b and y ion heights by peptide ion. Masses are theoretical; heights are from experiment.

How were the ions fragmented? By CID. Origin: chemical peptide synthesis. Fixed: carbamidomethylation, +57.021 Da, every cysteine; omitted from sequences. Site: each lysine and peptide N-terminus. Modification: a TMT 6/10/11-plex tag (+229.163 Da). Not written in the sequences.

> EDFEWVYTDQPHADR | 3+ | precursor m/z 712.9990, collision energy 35
298.151	1	y5++
361.183	2	y3
362.180	2	y6++
470.218	2	y8++
474.240	21	b2
498.242	3	y4
551.749	8	y9++
595.295	14	y5
601.283	2	y10++
621.308	1	b3
694.323	6	y11++
723.353	4	y6
750.351	9	b4
758.844	2	y12++
832.379	100	y13++
838.380	6	y7
888.907	5	b12++
889.892	2	y14++
924.426	3	b13++
936.430	12	b5
939.428	8	y8
981.939	5	b14++
1035.499	13	b6
1102.491	10	y9
1198.562	3	b7
1414.636	2	b9
1542.695	1	b10

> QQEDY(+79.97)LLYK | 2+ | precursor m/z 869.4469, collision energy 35
358.229	26	b1
376.276	71	y1
486.287	17	b2
504.772	3	y5++
539.339	49	y2
562.286	1	y6++
615.330	28	b3
626.807	2	y7++
652.423	23	y3
690.836	3	y8++
730.357	100	b4
765.507	19	y4
973.387	9	b5
1008.537	71	y5
1086.471	28	b6
1123.564	27	y6
1199.555	42	b7
1362.618	61	b8
1380.665	8	y8

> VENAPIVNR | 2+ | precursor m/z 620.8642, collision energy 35
175.119	5	y1
289.162	6	y2
299.687	2	y5++
329.239	39	b1
388.230	5	y3
456.749	3	y8++
458.281	53	b2
501.314	2	y4
572.324	64	b3
598.367	69	y5
643.361	98	b4
669.404	32	y6
740.414	8	b5
783.447	83	y7
853.498	93	b6
912.490	100	y8
952.567	55	b7
1066.609	59	b8

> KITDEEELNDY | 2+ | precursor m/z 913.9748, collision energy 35
523.318	3	b5++
587.428	11	b1
652.361	22	b7++
653.278	10	y5
700.512	3	b2
708.903	22	b8++
765.924	29	b9++
801.560	3	b3
823.438	100	b10++
916.587	3	b4
1045.629	3	b5
1174.672	3	b6
1303.715	5	b7
1416.799	4	b8

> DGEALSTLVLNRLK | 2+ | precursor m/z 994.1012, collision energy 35
345.197	10	b1
376.276	22	y1
402.219	6	b2
489.360	9	y2
531.261	20	b3
542.874	1	y7++
593.398	1	y8++
602.298	18	b4
636.914	3	y9++
645.461	5	y3
693.456	3	y10++
715.382	18	b5
728.974	11	y11++
749.925	9	b12++
759.504	12	y4
793.496	5	y12++
802.414	10	b6
806.467	7	b13++
822.006	100	y13++
872.588	24	y5
903.462	12	b7
971.656	53	y6
1016.546	10	b8
1084.740	12	y7
1115.615	13	b9
1185.788	13	y8
1228.699	7	b10
1272.820	30	y9
1342.742	4	b11
1385.904	11	y10
1456.941	16	y11
1498.843	4	b12
1585.984	2	y12
1611.927	8	b13
1643.005	13	y13

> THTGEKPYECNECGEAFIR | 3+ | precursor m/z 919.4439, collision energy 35
468.277	2	b2
506.309	7	y4
556.827	7	b6++
605.353	2	b7++
635.351	2	y5
692.373	5	y6
751.406	12	b9++
755.389	10	b5
774.316	5	y12++
822.843	5	y13++
831.422	10	b10++
852.403	10	y7
888.443	100	b11++
952.964	10	b12++
981.446	2	y8
1001.472	10	y14++
1032.980	2	b13++
1061.490	7	b14++
1065.993	5	y15++
1094.504	7	y16++
1095.489	2	y9
1112.646	2	b6
1126.012	7	b15++
1145.027	5	y17++
1161.530	5	b16++
1213.557	7	y18++
1235.064	2	b17++
1255.519	33	y10
1291.606	19	b18++
1384.562	2	y11
1644.678	7	y13

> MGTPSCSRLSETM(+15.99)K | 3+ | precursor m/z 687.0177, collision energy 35
519.280	50	b3
718.347	100	b11++
849.921	50	y13++
953.518	50	y6

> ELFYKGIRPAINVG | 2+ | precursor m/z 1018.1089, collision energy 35
359.213	22	b1
472.297	33	b2
473.272	11	y5
570.325	11	y6
619.365	33	b3
655.400	11	b7++
708.930	22	y11++
726.426	33	y7
733.450	56	b8++
782.429	44	b4
817.495	33	b10++
839.510	100	y8
874.037	33	b11++
896.531	67	y9
931.059	100	b12++
980.593	33	b13++
1139.687	44	b5
1196.708	22	b6
1253.789	33	y10
1309.792	22	b7
1416.852	33	y11
1465.893	22	b8
1563.921	22	y12
1677.005	22	y13